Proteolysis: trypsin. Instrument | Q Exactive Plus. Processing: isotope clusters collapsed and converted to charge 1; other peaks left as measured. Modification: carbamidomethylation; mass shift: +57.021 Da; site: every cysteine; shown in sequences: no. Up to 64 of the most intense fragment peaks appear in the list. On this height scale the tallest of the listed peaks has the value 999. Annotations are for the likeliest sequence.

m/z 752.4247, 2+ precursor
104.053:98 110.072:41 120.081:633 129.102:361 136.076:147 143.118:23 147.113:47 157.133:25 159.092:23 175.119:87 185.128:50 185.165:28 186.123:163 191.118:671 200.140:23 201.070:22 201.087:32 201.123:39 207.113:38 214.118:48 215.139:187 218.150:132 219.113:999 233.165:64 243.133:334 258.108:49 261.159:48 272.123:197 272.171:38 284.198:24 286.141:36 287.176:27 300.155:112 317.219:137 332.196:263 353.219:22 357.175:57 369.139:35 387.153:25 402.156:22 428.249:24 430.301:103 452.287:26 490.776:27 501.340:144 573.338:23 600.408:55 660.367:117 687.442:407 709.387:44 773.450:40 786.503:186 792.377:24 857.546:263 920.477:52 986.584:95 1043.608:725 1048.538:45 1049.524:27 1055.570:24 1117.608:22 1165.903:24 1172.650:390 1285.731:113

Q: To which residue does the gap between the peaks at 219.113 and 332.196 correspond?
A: The separation is 113.083, consistent with leucine or isoleucine (L/I) at residue mass 113.084.

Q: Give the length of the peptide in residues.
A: Length: 15 residues.

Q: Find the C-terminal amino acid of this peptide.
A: K, that is, lysine.

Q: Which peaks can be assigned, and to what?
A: 147.11 y1 +K; 218.15 y2 +A; 317.22 y3 +V; 430.30 y4 +L; 501.34 y5 +A; 600.41 y6 +V; 687.44 y7 +S; 786.50 y8 +V; 857.55 y9 +A; 986.58 y10 +E; 1043.61 y11 +G; 1172.65 y12 +E; 1285.73 y13 +L; 219.11 b2 +AF; 332.20 b3 +L; 129.10 y1-H2O; 200.14 y2-H2O; 201.12 y2-NH3; 191.12 a2; 157.13 AL-CO internal; 185.13 AL internal; 201.09 EA internal; 215.14 LE-CO internal; 233.17 FL-CO internal; 243.13 LE internal; 258.11 GEA internal; 261.16 FL internal; 284.20 VAL internal; 300.16 LEG internal; 357.18 GEAV internal; 387.15 EGEA internal; 120.08 imm(F)

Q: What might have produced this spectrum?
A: AFLEGEAVSVALVAK, 99%